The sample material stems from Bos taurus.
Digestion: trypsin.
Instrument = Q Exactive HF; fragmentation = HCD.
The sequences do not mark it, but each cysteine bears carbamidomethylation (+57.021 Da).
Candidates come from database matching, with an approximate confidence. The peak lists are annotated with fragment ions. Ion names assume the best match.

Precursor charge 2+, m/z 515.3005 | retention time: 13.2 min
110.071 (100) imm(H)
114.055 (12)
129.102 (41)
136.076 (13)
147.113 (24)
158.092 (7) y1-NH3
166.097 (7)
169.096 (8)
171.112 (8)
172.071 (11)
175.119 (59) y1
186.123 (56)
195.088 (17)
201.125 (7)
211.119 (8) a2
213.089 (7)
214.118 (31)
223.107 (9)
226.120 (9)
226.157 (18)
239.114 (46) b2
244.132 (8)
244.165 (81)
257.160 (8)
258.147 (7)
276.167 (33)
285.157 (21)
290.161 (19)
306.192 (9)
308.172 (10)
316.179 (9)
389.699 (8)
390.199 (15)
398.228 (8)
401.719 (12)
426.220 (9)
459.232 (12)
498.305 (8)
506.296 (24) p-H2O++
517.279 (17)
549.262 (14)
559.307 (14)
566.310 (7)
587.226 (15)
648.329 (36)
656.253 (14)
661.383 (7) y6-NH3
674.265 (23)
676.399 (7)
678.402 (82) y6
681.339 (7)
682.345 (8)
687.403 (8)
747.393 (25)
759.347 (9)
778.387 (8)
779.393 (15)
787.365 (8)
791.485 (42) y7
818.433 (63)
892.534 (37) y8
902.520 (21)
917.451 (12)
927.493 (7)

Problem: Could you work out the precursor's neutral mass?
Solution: (m/z − 1.00728) × 2 = 1028.586 Da.

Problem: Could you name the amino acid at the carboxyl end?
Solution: Arginine [R].

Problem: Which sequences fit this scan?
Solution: HTLPLVGHR (almost certain)

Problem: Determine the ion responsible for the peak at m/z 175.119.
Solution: m/z 175.119: y1, the last residue (R), charge 1+.

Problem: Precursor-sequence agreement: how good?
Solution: Calculated m/z: 515.3013; error: -1.5 ppm.

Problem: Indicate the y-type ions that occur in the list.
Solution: y1, y6, y7 and y8.

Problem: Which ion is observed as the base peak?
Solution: The ion imm(H) gives the peak at m/z 110.071; it corresponds to the immonium ion of histidine.